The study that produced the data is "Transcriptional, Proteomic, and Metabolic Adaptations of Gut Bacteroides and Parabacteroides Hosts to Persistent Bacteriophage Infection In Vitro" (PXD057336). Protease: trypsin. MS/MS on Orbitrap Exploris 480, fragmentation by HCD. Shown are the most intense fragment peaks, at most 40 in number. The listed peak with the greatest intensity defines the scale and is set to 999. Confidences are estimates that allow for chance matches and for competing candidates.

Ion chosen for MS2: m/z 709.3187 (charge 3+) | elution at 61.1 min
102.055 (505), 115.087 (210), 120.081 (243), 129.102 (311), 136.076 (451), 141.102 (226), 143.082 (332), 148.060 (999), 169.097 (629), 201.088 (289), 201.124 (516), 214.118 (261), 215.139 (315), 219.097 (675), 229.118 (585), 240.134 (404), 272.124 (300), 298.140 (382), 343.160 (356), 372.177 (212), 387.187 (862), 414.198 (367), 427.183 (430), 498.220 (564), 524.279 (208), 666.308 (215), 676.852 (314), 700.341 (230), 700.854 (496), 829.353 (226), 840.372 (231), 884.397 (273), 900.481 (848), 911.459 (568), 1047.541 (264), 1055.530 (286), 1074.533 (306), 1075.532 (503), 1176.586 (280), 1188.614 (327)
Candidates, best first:
  AAAEAPAEEATETPAEEAPAAE, 90%
Calculated mass: 2124.9335 Da
Precursor mass error: +0.4 ppm
Protein match: Small ribosomal subunit protein bS16 (rpsP, A0AB37MEI3)
Position in protein: 159-180
Identified fragments:
102.055 505 Imm-E
115.087 210 a_2
120.081 243 none
129.102 311 none
136.076 451 none
141.102 226 none
143.082 332 b_2
148.060 999 y_1
169.097 629 none
201.088 289 y_2-H2O
201.124 516 none
214.118 261 b_3
215.139 315 none
219.097 675 y_2
229.118 585 none
240.134 404 internal-APA
272.124 300 y_3-H2O
298.140 382 internal-EAP
343.160 356 b_4
372.177 212 none
387.187 862 y_4
414.198 367 b_5
427.183 430 internal-PAEE
498.220 564 internal-PAEEA
524.279 208 none
666.308 215 none
676.852 314 none
700.341 230 none
700.854 496 none
829.353 226 none
840.372 231 b_9
884.397 273 y_9
900.481 848 none
911.459 568 none
1047.541 264 none
1055.530 286 none
1074.533 306 none
1075.532 503 none
1176.586 280 none
1188.614 327 none